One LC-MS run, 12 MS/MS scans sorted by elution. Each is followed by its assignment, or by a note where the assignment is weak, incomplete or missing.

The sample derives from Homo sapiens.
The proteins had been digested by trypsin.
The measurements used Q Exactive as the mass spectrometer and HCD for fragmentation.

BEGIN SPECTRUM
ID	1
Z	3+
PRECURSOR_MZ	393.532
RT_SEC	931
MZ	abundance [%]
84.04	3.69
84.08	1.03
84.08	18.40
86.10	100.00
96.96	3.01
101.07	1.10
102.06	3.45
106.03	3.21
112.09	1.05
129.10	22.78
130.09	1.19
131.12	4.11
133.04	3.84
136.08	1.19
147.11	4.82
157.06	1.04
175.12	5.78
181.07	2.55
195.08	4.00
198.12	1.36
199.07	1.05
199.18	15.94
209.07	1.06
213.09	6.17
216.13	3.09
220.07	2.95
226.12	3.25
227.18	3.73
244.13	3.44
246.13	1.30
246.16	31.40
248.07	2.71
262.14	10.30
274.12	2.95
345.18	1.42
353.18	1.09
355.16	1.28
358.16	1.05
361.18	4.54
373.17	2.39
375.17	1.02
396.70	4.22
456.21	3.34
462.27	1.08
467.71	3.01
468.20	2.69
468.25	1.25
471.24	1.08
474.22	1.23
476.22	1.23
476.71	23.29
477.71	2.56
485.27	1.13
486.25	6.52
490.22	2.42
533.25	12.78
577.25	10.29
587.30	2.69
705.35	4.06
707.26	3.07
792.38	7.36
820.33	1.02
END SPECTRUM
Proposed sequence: ILC(cam)SKSEN(deam)AR - 99%
Observed mass: 1177.574 Da
Peak identities: 84.04 (immonium E-H2O); 84.08 (immonium K-NH3); 86.10 (immonium L/I); 102.06 (immonium E); 112.09 (immonium R-NH3); 133.04 (immonium C(cam)); 175.12 (y1); 198.12 (internal SK-H2O); 199.18 (a2); 216.13 (internal SK); 220.07 (internal C(cam)S-CO); 227.18 (b2); 246.16 (y2); 248.07 (internal C(cam)S); 274.12 (internal LC(cam)); 345.18 (internal KSE); 353.18 (y6 2+); 361.18 (y3); 396.70 (y7 2+); 467.71 (y8-H2O 2+); 468.20 (y8-NH3 2+); 476.71 (y8 2+); 490.22 (y4); 533.25 (y9 2+); 577.25 (y5); 705.35 (y6); 792.38 (y7)

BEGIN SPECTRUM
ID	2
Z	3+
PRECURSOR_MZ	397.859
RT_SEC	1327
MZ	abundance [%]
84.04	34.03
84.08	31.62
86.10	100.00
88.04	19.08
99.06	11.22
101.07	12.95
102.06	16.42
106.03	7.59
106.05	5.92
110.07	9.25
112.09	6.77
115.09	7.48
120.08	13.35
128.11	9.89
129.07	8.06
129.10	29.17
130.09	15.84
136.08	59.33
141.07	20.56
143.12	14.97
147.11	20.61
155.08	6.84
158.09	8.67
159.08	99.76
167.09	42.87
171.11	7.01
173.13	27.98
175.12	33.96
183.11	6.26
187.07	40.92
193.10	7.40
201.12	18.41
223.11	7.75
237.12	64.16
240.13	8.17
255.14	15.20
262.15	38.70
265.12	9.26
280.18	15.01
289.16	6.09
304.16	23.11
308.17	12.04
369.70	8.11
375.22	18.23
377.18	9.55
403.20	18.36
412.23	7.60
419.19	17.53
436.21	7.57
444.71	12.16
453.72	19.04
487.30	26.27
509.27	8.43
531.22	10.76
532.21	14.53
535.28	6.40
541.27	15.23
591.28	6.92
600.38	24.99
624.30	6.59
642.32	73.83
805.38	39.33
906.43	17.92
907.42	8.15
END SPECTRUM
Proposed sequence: DAVTYTEH(cam)AK - 75% or something unlisted - 25%
Observed mass: 1190.555 Da
Peak identities: 84.04 (immonium E-H2O); 84.08 (immonium K-NH3); 88.04 (a1); 102.06 (immonium E); 110.07 (immonium H); 129.10 (y1-H2O); 130.09 (y1-NH3); 136.08 (immonium Y); 147.11 (y1); 159.08 (a2); 187.07 (b2); 201.12 (y2-NH3); 403.20 (y6 2+); 412.23 (y3); 444.71 (y7-H2O 2+); 453.72 (y7 2+); 541.27 (y4); 624.30 (y5-H2O); 642.32 (y5); 805.38 (y6); 906.43 (y7)

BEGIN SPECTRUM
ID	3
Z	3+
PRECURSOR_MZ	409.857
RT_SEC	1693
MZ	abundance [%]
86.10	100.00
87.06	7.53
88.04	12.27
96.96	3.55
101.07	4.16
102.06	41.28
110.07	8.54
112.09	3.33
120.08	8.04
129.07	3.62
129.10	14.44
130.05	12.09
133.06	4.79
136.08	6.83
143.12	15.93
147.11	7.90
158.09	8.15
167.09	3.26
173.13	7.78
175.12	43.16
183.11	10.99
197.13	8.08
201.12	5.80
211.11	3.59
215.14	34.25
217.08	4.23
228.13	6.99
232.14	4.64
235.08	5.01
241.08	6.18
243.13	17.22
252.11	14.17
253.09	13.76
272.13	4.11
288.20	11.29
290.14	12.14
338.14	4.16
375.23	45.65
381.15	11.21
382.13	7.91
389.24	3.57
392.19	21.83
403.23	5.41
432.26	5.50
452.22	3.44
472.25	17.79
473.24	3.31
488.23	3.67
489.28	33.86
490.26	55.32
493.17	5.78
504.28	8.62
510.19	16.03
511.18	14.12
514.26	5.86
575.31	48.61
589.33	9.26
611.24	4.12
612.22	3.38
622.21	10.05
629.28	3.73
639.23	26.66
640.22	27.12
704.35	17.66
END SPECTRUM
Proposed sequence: NHEEEVN(deam)SLR - 98%
Observed mass: 1226.549 Da
Peak identities: 86.10 (immonium L/I); 87.06 (a1); 102.06 (immonium E); 110.07 (immonium H); 112.09 (immonium R-NH3); 158.09 (y1-NH3); 173.13 (internal SL-CO); 175.12 (y1); 183.11 (internal SL-H2O); 201.12 (internal SL); 235.08 (b2-NH3); 252.11 (b2); 288.20 (y2); 375.23 (y3); 381.15 (b3); 472.25 (y4-H2O); 490.26 (y4); 493.17 (b4-NH3); 510.19 (b4); 589.33 (y5); 611.24 (a5); 622.21 (b5-NH3); 639.23 (b5)

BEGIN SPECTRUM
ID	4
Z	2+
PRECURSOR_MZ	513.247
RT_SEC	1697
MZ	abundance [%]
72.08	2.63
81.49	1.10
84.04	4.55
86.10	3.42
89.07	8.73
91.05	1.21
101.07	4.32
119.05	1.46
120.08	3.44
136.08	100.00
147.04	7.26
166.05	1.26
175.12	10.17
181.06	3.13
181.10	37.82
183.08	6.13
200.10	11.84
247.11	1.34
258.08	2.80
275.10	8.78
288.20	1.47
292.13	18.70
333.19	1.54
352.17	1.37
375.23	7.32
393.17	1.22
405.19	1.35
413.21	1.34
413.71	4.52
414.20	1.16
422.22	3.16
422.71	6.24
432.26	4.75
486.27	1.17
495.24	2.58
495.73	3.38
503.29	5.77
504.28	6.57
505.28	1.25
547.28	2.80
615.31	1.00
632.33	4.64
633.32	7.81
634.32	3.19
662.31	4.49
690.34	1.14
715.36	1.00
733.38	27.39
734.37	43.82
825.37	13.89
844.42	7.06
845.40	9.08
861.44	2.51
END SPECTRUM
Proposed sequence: YQTEQ(deam)SLR - 90%
Observed mass: 1024.479 Da
Peak identities: 84.04 (immonium E-H2O); 86.10 (immonium L/I); 101.07 (immonium Q); 136.08 (immonium Y); 175.12 (y1); 275.10 (b2-NH3); 288.20 (y2); 292.13 (b2); 375.23 (y3); 393.17 (b3); 422.71 (y7-H2O 2+); 486.27 (y4-H2O); 504.28 (y4); 615.31 (y5-H2O); 633.32 (y5); 734.37 (y6); 844.42 (y7-H2O); 845.40 (y7-NH3)

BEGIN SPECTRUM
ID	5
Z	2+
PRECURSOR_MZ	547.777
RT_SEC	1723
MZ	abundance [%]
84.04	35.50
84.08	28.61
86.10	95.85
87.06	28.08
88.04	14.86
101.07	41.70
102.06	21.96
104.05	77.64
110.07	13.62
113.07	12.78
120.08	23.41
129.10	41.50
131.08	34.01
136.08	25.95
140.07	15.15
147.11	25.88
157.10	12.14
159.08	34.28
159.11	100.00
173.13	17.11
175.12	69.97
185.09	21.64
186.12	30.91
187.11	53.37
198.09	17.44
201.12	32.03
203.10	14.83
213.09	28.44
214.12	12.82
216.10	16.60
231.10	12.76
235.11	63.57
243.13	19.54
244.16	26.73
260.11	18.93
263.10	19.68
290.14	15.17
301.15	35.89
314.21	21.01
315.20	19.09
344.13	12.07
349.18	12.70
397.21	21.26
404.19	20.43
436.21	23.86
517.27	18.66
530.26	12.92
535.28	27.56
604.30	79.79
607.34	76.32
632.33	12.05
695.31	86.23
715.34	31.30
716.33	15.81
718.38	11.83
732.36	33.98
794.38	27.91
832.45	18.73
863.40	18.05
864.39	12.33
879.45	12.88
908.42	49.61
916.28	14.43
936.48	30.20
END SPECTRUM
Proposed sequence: ASGGSQPLSYK - 99%
Observed mass: 1093.539 Da
Peak identities: 84.04 (immonium Q-NH3); 84.08 (immonium K-NH3); 86.10 (immonium L/I); 101.07 (immonium Q); 129.10 (y1-H2O); 131.08 (a2); 136.08 (immonium Y); 147.11 (y1); 159.08 (b2); 198.09 (b3-H2O); 216.10 (b3); 397.21 (y3); 607.34 (y5); 718.38 (y6-NH3); 879.45 (y8); 936.48 (y9)

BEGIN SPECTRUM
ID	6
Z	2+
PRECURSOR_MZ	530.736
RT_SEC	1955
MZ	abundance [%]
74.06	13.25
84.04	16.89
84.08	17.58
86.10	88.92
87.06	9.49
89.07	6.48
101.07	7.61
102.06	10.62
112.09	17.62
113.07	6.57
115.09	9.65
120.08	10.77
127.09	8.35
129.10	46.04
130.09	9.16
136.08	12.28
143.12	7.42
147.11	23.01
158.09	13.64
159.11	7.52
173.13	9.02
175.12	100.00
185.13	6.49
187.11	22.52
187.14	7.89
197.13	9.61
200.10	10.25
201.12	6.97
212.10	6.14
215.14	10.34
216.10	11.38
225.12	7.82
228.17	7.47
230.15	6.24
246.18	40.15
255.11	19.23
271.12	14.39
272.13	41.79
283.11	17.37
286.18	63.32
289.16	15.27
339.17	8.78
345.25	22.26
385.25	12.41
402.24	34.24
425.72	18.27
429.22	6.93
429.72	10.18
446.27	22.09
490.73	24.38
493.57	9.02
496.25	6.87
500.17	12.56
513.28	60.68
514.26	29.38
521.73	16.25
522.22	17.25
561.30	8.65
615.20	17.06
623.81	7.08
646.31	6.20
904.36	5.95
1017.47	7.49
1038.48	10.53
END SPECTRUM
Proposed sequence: AQYDDIASR + a sodium ion in place of a proton (+21.982 Da) (site open) - 90%
Observed mass: 1059.457 Da
Peak identities: 84.04 (immonium Q-NH3); 86.10 (immonium L/I); 101.07 (immonium Q); 112.09 (immonium R-NH3); 136.08 (immonium Y); 158.09 (y1-NH3); 175.12 (y1); 200.10 (b2); 446.27 (y4); 500.17 (b4); 521.73 (parent-H2O 2+); 522.22 (parent-NH3 2+); 561.30 (y5); 615.20 (b5)

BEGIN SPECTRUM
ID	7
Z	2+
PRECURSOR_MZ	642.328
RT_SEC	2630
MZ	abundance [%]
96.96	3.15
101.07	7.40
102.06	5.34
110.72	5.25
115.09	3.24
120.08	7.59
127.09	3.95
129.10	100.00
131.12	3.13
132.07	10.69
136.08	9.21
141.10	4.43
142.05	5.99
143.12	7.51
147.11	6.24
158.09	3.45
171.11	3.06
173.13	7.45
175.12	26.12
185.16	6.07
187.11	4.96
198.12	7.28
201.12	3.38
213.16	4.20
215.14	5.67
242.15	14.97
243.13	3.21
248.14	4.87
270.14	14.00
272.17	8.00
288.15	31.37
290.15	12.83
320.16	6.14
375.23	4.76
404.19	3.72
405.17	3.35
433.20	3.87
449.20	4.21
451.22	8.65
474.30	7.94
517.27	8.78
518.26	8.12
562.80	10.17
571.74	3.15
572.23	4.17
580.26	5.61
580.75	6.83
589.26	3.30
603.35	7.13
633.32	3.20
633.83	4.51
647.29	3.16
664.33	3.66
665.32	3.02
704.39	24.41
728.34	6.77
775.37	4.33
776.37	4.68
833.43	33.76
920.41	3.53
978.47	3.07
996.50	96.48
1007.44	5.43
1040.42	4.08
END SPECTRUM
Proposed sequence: TK(cm)YETEVSLR - 60% or (cm)-TKYETEVSLR - 5% or something unlisted - 35%
Observed mass: 1282.641 Da
Peak identities, assuming the first: 102.06 (immonium E); 136.08 (immonium Y); 158.09 (y1-NH3); 173.13 (internal SL-CO); 175.12 (y1); 187.11 (internal VS); 201.12 (internal SL); 270.14 (b2-H2O); 288.15 (b2); 375.23 (y3); 433.20 (b3-H2O); 451.22 (b3); 474.30 (y4); 580.26 (b4); 603.35 (y5); 633.32 (parent-H2O 2+); 704.39 (y6); 833.43 (y7); 996.50 (y8)

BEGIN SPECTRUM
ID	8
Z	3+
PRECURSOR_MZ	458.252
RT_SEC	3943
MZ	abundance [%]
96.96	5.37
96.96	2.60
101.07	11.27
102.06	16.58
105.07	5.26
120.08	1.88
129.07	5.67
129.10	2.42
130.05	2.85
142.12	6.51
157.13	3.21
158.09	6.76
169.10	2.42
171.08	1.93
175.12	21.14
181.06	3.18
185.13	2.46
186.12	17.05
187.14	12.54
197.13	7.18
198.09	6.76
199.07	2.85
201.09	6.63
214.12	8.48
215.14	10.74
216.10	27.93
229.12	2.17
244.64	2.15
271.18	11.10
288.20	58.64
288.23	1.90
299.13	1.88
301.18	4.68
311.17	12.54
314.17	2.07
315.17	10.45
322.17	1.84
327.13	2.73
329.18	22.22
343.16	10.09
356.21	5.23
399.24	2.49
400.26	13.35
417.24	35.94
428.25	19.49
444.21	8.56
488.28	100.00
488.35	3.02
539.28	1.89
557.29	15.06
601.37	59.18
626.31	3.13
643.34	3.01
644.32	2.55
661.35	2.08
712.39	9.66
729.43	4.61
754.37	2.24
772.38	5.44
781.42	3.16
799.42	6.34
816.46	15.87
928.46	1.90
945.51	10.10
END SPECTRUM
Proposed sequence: ITNVESQLAEIR - 99%
Observed mass: 1371.734 Da
Peak identities: 101.07 (immonium Q); 102.06 (immonium E); 157.13 (internal LA-CO); 158.09 (y1-NH3); 175.12 (y1); 185.13 (internal LA); 186.12 (internal NV-CO); 187.14 (a2); 197.13 (b2-H2O); 198.09 (internal TN-H2O); 201.09 (internal AE); 214.12 (internal NV); 215.14 (b2); 216.10 (internal TN); 229.12 (internal VE); 244.64 (y4 2+); 271.18 (y2-NH3); 288.20 (y2); 301.18 (y5 2+); 311.17 (b3-H2O); 315.17 (internal TNV); 329.18 (b3); 343.16 (internal NVE); 356.21 (y6-H2O 2+); 399.24 (y3-H2O); 417.24 (y3); 428.25 (b4); 444.21 (internal TNVE); 488.28 (y4); 539.28 (b5-H2O); 557.29 (b5); 601.37 (y5); 626.31 (b6-H2O); 644.32 (b6); 712.39 (y6-NH3); 729.43 (y6); 754.37 (b7-H2O); 772.38 (b7); 799.42 (y7-NH3); 816.46 (y7); 928.46 (y8-NH3); 945.51 (y8)

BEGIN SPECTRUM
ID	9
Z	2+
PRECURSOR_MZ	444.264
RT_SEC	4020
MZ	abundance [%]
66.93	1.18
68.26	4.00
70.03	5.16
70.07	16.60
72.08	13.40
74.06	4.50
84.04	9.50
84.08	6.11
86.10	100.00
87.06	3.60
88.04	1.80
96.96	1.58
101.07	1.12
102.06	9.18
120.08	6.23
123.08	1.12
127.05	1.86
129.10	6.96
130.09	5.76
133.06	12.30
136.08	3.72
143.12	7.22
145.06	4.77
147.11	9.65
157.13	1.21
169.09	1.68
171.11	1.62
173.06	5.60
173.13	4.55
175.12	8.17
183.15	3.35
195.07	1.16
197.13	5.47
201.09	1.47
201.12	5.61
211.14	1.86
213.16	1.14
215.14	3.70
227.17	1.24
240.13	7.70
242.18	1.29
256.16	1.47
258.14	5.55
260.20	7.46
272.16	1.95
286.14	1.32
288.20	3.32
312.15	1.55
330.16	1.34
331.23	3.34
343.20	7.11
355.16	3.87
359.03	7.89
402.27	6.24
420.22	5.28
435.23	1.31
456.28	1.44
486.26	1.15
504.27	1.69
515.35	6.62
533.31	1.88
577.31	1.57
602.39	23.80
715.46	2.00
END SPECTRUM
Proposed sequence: N(deam)GLSLAALK - 98%
Observed mass: 886.513 Da
Peak identities: 84.08 (immonium K-NH3); 86.10 (immonium L/I); 88.04 (a1); 129.10 (y1-H2O); 130.09 (y1-NH3); 143.12 (internal GL-CO); 145.06 (a2); 147.11 (y1); 171.11 (internal GL); 173.06 (b2); 173.13 (internal LS-CO); 201.12 (internal LS); 242.18 (y2-H2O); 256.16 (internal LAA); 258.14 (a3); 260.20 (y2); 272.16 (internal SLA); 286.14 (b3); 331.23 (y3); 343.20 (internal SLAA); 355.16 (b4-H2O); 402.27 (y4); 486.26 (b5); 515.35 (y5); 602.39 (y6); 715.46 (y7)

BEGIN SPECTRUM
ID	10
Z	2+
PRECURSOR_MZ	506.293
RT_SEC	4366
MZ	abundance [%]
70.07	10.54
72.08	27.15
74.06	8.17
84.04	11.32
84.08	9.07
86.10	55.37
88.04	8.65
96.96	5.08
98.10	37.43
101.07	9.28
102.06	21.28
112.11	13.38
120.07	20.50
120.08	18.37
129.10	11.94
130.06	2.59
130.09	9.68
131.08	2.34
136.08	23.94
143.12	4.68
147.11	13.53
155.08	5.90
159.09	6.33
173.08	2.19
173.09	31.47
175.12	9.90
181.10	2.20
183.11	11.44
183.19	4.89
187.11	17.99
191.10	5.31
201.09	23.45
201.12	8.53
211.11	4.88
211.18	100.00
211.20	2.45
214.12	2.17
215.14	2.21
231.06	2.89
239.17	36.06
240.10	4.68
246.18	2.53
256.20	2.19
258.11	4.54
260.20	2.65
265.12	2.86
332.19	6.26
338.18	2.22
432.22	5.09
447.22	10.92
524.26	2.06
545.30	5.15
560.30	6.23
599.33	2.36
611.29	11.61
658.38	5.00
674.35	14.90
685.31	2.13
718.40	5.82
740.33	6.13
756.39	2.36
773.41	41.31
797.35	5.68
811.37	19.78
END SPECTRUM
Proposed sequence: (+26)-LVVNIDNAK - 75% or something unlisted - 25%
Observed mass: 1010.571 Da
Peak identities: 72.08 (immonium V); 84.08 (immonium K-NH3); 86.10 (immonium L/I); 88.04 (immonium D); 112.11 (a1); 129.10 (y1-H2O); 130.09 (y1-NH3); 147.11 (y1); 201.12 (y2-NH3); 211.18 (a2); 214.12 (internal VN); 239.17 (b2); 332.19 (y3); 447.22 (y4); 560.30 (y5); 674.35 (y6); 756.39 (y7-NH3); 773.41 (y7)

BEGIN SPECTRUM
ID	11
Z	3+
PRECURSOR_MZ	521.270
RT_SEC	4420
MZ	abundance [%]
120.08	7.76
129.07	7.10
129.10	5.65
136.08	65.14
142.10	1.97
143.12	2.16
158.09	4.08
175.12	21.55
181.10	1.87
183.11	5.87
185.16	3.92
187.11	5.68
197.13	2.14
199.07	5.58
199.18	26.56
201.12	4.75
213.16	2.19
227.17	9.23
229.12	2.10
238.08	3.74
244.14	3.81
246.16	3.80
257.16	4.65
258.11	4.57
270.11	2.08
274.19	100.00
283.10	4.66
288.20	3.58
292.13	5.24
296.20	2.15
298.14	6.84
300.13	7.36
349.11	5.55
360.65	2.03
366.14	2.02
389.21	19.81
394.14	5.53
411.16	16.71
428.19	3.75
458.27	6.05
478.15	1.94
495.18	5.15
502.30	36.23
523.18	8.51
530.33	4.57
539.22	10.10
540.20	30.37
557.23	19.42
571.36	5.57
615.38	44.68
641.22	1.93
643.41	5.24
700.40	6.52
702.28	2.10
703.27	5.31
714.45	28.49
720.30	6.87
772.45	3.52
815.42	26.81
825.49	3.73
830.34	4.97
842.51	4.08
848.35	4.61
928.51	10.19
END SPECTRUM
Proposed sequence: (cam)-QNQEYQVLLDVR - 65% or something unlisted - 35%
Observed mass: 1560.788 Da
Peak identities: 136.08 (immonium Y); 158.09 (a1); 175.12 (y1); 185.16 (internal VL-CO); 199.18 (internal LL-CO); 201.12 (internal LD-CO); 213.16 (internal VL); 227.17 (internal LL); 229.12 (internal LD); 257.16 (y2-NH3); 258.11 (internal QE); 274.19 (y2); 283.10 (b2-NH3); 292.13 (internal YQ); 300.13 (b2); 389.21 (y3); 411.16 (b3-NH3); 428.19 (b3); 502.30 (y4); 539.22 (b4-H2O); 540.20 (b4-NH3); 557.23 (b4); 615.38 (y5); 702.28 (b5-H2O); 703.27 (b5-NH3); 714.45 (y6); 720.30 (b5); 825.49 (y7-NH3); 830.34 (b6-H2O); 842.51 (y7); 848.35 (b6)

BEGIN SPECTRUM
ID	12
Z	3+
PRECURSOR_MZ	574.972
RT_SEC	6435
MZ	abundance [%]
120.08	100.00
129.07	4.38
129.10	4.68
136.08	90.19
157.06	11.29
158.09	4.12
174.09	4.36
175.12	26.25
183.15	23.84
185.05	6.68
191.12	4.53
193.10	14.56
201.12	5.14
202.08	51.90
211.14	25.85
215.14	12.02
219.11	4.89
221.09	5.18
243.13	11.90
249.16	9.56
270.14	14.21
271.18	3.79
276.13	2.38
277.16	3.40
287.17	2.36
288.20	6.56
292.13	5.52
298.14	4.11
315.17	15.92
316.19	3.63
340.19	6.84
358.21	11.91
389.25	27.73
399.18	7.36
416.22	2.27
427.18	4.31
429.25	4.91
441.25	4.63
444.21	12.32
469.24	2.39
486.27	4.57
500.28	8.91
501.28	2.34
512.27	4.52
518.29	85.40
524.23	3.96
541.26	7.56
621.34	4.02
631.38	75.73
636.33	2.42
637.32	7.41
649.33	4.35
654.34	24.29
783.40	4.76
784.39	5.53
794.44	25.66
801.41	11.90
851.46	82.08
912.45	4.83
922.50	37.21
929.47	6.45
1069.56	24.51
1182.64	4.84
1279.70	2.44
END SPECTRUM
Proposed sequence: SNLEPLFAGYIETLR - 99%
Observed mass: 1721.894 Da
Peak identities: 120.08 (immonium F); 129.07 (internal AG); 136.08 (immonium Y); 158.09 (y1-NH3); 174.09 (a2); 175.12 (y1); 183.15 (internal PL-CO); 185.05 (b2-NH3); 191.12 (internal FA-CO); 193.10 (internal GY-CO); 202.08 (b2); 211.14 (internal PL); 215.14 (internal TL); 219.11 (internal FA); 221.09 (internal GY); 243.13 (internal LE); 249.16 (internal YI-CO); 271.18 (y2-NH3); 276.13 (internal FAG); 277.16 (internal YI); 287.17 (a3); 288.20 (y2); 292.13 (internal AGY); 298.14 (b3-NH3); 315.17 (b3); 316.19 (y5 2+); 340.19 (internal LEP); 358.21 (internal PLF); 389.25 (y3); 416.22 (a4); 427.18 (b4-NH3); 429.25 (internal PLFA); 444.21 (b4); 486.27 (internal PLFAG); 500.28 (y4-H2O); 518.29 (y4); 524.23 (b5-NH3); 541.26 (b5); 631.38 (y5); 636.33 (b6-H2O); 637.32 (b6-NH3); 649.33 (internal PLFAGY); 654.34 (b6); 783.40 (b7-H2O); 784.39 (b7-NH3); 794.44 (y6); 801.41 (b7); 851.46 (y7); 912.45 (b9-NH3); 922.50 (y8); 929.47 (b9); 1069.56 (y9); 1182.64 (y10); 1279.70 (y11)